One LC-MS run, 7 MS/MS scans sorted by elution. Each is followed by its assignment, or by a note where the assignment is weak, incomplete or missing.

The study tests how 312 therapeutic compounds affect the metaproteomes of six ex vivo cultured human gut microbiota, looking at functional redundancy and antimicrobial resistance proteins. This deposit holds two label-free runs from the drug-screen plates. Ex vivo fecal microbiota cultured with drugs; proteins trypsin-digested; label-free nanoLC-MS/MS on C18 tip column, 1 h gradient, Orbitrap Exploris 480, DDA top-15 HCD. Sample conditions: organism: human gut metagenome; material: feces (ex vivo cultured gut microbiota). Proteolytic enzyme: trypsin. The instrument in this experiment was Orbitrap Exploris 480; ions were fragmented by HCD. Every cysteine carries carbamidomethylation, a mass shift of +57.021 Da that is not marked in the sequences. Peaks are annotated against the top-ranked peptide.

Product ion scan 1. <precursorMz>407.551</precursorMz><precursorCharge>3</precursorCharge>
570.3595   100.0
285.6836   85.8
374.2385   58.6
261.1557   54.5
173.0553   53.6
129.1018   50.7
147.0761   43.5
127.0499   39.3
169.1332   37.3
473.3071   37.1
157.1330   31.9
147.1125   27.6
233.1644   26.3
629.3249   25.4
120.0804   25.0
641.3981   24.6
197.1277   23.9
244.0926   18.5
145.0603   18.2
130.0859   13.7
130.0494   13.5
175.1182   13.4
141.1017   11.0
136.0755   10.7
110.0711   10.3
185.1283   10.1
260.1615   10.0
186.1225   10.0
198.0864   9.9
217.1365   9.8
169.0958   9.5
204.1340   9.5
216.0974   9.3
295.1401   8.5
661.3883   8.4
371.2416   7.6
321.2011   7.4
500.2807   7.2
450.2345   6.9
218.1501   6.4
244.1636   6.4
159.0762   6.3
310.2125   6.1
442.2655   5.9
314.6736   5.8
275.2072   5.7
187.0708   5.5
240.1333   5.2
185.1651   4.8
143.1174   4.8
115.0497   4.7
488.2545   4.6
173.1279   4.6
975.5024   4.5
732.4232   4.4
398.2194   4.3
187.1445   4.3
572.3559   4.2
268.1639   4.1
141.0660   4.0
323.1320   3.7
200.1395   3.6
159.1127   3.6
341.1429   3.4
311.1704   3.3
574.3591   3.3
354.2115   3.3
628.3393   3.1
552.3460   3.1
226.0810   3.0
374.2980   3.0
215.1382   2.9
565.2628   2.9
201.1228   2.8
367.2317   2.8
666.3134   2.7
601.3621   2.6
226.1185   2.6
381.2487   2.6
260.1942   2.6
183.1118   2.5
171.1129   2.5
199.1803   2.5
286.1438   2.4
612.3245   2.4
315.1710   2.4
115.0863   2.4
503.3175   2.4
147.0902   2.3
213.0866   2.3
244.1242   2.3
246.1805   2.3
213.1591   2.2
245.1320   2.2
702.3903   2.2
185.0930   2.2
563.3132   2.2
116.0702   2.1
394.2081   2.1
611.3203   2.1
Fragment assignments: 147.1125 -> y1 +K | 275.2072 -> y2 +K | 503.3175 -> y4 +VE | 574.3591 -> y5 +A | 661.3883 -> y6 +S | 732.4232 -> y7 +A | 975.5024 -> y10 +GGE | 488.2545 -> y10++ | 245.1320 -> b2 +IM | 129.1018 -> y1-H2O | 130.0859 -> y1-NH3 | 217.1365 -> a2
Suggested sequence: IMGGEASAVEKK via the M+1 peak 90%
Measured neutral mass: 1219.631 Da (M+1 peak)

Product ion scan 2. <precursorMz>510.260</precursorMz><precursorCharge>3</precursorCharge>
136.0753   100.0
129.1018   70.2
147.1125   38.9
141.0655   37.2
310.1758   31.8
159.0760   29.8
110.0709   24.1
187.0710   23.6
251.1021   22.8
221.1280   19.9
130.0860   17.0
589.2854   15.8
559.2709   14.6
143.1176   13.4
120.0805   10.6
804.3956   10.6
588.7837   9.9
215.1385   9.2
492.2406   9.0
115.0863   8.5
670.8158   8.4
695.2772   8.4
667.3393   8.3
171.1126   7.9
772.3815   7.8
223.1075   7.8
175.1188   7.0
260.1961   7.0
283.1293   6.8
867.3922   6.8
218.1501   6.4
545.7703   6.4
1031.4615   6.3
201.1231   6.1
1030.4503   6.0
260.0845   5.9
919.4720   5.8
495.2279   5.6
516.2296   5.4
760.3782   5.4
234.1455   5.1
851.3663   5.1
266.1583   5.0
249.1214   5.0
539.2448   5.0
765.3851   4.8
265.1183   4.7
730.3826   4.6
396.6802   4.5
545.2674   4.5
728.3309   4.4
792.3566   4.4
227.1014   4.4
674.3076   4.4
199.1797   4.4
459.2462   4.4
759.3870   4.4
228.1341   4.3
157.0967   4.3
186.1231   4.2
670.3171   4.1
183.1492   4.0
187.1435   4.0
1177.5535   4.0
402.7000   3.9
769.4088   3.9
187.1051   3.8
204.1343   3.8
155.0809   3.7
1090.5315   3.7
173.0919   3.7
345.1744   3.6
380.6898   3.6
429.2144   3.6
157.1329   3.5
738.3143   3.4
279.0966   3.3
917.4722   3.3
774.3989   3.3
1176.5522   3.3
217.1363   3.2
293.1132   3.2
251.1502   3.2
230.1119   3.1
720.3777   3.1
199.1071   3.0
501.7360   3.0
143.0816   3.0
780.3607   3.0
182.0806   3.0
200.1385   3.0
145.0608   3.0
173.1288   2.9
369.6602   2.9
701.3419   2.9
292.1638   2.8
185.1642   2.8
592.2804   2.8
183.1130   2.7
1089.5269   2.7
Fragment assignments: 147.1125 -> y1 +K | 204.1343 -> y2 +G | 559.2709 -> y5 +PEE | 769.4088 -> y7 +PI | 186.1231 -> b2 +KG | 592.2804 -> b6 | 345.1744 -> b7++ +P | 760.3782 -> b8 +A | 380.6898 -> b8++ | 429.2144 -> b9++ +P | 129.1018 -> y1-H2O | 130.0860 -> y1-NH3 | 187.1051 -> y2-NH3 | 110.0709 -> imm(H)
Suggested sequence: KGPN[Deamidated]HGPAPIPEEGK 55% / none of these 45%
Measured neutral mass: 1527.758 Da

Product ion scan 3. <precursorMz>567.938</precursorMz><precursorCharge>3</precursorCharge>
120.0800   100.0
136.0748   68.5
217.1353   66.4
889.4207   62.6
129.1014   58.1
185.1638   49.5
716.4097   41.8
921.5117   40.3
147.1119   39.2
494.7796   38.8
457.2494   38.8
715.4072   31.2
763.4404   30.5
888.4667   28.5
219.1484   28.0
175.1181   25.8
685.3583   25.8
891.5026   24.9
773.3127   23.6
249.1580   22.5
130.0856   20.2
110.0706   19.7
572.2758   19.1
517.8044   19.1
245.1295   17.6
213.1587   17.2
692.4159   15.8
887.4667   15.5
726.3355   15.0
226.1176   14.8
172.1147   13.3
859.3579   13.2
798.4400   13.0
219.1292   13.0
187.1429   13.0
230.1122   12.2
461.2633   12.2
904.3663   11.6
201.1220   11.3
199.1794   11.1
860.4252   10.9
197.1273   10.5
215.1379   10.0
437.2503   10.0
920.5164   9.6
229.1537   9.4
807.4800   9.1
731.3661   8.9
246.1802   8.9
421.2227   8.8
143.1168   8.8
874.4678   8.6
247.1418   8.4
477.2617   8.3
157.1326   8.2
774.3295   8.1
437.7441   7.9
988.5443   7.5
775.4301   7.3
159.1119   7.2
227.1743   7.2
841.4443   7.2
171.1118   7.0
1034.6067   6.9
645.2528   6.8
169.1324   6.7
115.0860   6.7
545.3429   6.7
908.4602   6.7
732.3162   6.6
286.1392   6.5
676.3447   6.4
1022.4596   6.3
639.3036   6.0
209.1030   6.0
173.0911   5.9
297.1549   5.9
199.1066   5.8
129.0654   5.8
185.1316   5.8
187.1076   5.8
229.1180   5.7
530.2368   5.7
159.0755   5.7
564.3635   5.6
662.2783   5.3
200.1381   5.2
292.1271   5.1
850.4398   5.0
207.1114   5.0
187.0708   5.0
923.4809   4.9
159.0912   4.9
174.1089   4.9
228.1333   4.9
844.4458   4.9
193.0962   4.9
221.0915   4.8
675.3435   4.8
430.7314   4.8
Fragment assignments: 175.1181 -> y1 +R | 457.2494 -> y4 +GPQ | 572.2758 -> y5 +D | 685.3583 -> y6 +L | 798.4400 -> y7 +I | 209.1030 -> b2 +HA | 530.2368 -> b5 +YTG | 645.2528 -> b6 +D | 773.3127 -> b7 +Q | 904.3663 -> b8 +M | 110.0706 -> imm(H) | 136.0748 -> imm(Y)
Suggested sequence: HAYTGDQMILDGPQR 95%
Measured neutral mass: 1700.792 Da | Peptide ends: one end was not made by the enzyme

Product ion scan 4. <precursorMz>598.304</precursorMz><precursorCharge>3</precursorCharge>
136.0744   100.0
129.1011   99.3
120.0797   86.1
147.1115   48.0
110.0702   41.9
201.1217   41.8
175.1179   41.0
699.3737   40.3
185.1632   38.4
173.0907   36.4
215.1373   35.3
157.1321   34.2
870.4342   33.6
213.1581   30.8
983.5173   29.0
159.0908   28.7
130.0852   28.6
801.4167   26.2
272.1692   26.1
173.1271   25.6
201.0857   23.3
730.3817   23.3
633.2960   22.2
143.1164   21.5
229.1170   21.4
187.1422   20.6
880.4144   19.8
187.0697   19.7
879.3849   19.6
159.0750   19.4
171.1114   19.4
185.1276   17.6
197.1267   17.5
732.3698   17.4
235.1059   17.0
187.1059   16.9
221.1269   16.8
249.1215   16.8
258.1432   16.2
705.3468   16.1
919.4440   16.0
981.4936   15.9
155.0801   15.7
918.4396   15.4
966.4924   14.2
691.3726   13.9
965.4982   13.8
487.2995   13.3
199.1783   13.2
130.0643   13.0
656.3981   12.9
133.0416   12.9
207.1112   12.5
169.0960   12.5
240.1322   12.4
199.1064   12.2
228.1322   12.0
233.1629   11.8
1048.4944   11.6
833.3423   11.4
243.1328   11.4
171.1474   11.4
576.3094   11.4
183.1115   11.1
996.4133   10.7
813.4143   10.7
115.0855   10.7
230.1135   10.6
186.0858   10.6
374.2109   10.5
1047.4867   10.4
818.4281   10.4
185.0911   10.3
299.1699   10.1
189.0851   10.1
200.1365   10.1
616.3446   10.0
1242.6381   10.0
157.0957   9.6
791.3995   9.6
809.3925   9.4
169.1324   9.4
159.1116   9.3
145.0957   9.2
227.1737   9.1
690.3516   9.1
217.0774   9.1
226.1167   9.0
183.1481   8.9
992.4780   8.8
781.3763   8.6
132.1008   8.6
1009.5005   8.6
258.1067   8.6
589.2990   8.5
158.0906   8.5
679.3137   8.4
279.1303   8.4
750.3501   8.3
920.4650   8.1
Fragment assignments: 175.1179 -> y1 +R | 374.2109 -> y3 +QA | 487.2995 -> y4 +I | 616.3446 -> y5 +E | 730.3817 -> y6 +N | 801.4167 -> y7 +A | 1242.6381 -> y11 | 690.3516 -> y12++ +H | 201.0857 -> b2 +AE | 258.1067 -> b3 +G | 750.3501 -> b8 | 879.3849 -> b9 +E | 992.4780 -> b10 +I | 158.0906 -> y1-NH3 | 173.0907 -> a2 | 230.1135 -> a3 | 110.0702 -> imm(H)
Suggested sequence: AEGVGHAQEIANEIQAR 99%
Measured neutral mass: 1791.890 Da | Peptide ends: one end was not made by the enzyme

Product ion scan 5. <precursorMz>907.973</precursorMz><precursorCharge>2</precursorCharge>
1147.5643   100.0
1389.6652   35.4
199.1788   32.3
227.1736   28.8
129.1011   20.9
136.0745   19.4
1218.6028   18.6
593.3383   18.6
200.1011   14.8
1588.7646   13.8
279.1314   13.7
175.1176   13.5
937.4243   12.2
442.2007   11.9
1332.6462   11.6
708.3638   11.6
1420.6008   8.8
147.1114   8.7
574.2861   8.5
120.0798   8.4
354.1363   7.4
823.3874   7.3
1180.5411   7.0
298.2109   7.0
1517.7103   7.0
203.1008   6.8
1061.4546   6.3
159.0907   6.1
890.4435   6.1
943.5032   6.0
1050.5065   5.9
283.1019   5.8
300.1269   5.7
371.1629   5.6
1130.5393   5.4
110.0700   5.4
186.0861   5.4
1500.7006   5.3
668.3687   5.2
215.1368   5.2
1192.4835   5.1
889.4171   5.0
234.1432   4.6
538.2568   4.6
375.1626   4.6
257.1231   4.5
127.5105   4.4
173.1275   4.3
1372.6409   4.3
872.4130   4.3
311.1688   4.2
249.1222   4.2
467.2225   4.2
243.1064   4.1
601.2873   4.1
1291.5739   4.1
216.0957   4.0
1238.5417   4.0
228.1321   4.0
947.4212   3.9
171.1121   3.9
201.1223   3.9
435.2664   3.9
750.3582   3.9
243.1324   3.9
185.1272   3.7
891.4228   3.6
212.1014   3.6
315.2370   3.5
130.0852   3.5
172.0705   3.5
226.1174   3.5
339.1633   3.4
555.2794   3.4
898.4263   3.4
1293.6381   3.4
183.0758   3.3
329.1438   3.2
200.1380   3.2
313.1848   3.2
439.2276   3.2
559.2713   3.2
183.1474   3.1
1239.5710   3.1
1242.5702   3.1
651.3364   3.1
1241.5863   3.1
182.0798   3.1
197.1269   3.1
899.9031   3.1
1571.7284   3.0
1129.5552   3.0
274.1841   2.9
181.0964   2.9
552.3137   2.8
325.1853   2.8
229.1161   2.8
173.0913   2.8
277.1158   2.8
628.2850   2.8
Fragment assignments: nothing assigned
Suggested sequence: unassigned
Measured neutral mass: 1813.931 Da

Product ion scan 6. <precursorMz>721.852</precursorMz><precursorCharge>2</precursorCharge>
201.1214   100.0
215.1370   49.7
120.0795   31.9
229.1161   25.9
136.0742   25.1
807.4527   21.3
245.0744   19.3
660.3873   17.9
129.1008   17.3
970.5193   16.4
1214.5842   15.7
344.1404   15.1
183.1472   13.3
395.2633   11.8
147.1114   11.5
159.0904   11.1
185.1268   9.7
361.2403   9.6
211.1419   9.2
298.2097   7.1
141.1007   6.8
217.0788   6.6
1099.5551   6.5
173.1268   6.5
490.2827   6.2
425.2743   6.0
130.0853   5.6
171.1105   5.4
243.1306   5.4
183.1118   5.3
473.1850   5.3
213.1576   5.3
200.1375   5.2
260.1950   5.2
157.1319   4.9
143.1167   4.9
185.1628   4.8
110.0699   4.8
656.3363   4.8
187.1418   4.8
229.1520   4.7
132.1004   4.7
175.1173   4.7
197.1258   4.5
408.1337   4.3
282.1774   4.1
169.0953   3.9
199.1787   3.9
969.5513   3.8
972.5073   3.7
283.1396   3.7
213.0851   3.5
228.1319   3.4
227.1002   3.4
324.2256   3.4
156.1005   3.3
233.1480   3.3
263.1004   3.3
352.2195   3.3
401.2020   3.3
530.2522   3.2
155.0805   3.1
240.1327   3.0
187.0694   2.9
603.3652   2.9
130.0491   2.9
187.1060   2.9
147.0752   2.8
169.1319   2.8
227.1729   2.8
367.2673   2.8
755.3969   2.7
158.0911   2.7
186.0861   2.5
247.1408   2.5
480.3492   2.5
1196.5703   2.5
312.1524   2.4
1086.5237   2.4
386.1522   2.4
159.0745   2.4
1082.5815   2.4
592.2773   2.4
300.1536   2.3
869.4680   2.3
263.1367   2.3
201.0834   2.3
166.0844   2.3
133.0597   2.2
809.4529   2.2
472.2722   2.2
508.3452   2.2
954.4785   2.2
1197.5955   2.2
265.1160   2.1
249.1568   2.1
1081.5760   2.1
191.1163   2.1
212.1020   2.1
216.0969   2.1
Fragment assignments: nothing assigned
Suggested sequence: unidentified
Measured neutral mass: 1441.689 Da

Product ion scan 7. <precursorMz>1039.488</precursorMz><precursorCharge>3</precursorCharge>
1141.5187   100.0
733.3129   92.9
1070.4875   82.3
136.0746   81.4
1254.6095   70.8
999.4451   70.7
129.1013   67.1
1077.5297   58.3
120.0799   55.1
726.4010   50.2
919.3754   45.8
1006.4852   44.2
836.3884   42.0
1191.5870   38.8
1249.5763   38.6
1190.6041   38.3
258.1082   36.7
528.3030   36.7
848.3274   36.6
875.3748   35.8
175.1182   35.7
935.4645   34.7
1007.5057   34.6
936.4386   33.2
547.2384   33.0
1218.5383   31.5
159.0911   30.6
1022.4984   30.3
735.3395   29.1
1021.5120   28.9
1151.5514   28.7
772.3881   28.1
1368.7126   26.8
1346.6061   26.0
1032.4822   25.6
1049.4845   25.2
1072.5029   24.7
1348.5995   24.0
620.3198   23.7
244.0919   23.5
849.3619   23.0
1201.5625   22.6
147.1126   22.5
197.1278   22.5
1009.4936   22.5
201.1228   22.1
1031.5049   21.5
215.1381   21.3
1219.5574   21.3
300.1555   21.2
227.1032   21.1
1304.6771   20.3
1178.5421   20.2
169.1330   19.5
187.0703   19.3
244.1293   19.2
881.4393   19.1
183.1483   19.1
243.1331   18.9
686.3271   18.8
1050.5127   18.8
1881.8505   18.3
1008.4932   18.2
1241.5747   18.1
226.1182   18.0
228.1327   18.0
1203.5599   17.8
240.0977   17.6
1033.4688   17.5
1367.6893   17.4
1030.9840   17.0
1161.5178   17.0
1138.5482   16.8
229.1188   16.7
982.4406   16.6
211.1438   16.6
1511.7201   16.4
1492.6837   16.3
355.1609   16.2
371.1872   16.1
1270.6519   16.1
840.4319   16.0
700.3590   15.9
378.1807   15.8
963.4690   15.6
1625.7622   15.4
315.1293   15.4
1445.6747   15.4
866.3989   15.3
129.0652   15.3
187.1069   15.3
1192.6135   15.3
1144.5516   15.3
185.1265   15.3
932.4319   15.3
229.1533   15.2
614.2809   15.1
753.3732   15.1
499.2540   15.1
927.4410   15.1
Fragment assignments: 147.1126 -> y1 +K | 378.1807 -> y3 +CA | 733.3129 -> y6 +PEE | 919.3754 -> y8 +AD | 1032.4822 -> y9 +I | 1161.5178 -> y10 +E | 1218.5383 -> y11 +G | 1346.6061 -> y13 +GA | 1445.6747 -> y14 +V | 700.3590 -> b7 | 201.1228 -> y2-NH3 | 1077.5297 -> y22-H2O++
Suggested sequence: GLSIEAEVGSIGGVEDGVVGAGEIADPEECAK via the M+2 peak 90%
Measured neutral mass: 3115.442 Da (M+2 peak)